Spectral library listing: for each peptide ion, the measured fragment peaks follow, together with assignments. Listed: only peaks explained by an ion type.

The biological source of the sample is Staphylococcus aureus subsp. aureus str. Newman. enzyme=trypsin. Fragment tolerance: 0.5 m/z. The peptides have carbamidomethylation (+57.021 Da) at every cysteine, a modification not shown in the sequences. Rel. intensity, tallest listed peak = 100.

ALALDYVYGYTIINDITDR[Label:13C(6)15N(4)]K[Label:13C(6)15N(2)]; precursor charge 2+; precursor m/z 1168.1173
    (537.40,6) y4
    (633.40,12) y5-NH3
    (647.55,9) b6
    (650.54,21) y5
    (746.58,6) b7
    (765.55,12) y6
    (795.54,14) y13++
    (879.57,31) y7
    (909.57,8) b8
    (917.59,6) y15-H2O++
    (926.68,53) y15++
    (974.66,7) y8-H2O
    (992.57,48) y8
    (993.72,7) y8 isotope
    (1040.78,30) y17++
    (1076.31,22) y18++
    (1105.73,24) y9
    (1133.01,10) y19++
    (1188.88,6) y10-H2O
    (1206.67,40) y10
    (1207.76,11) y10 isotope
    (1212.81,7) b11-H2O
    (1325.74,7) b12-H2O
    (1343.98,6) b12
    (1369.83,24) y11
    (1409.02,6) y12-H2O
    (1409.97,5) y12-H2O isotope
    (1426.92,85) y12
    (1427.93,25) y12 isotope
    (1571.91,7) y13-H2O
    (1589.99,100) y13
    (1590.98,46) y13 isotope
    (1689.07,23) y14
    (1690.01,17) y14 isotope
    (1852.13,8) y15
    (1967.12,7) y16
    (1968.20,8) y16 isotope
Posterior probability: 0.99

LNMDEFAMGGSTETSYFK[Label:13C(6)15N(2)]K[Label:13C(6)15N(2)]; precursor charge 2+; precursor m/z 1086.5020
    (601.33,4) y4
    (671.49,10) y5-NH3
    (688.47,6) y5
    (785.60,5) y14++
    (789.52,12) y6
    (804.45,5) b7-NH3
    (821.42,7) b7
    (840.98,9) y15-H2O++
    (850.17,15) y15++
    (900.52,12) y7-H2O
    (907.78,14) y16++
    (918.61,9) y7
    (935.44,5) b8-NH3
    (952.51,8) b8
    (973.33,30) y17++
    (1009.52,5) b9
    (1019.64,13) y8
    (1030.00,16) y18++
    (1066.48,5) b10
    (1106.70,8) y9
    (1145.73,6) y10-H2O
    (1163.58,23) y10
    (1164.68,7) y10 isotope
    (1202.75,11) y11-H2O
    (1220.69,100) y11
    (1221.67,28) y11 isotope
    (1254.58,5) b12
    (1333.69,4) y12-H2O
    (1351.79,56) y12
    (1352.87,24) y12 isotope
    (1404.76,4) y13-H2O
    (1422.81,47) y13
    (1423.72,23) y13 isotope
    (1569.77,13) y14
    (1570.85,8) y14 isotope
    (1813.88,4) y16
Posterior probability: 0.99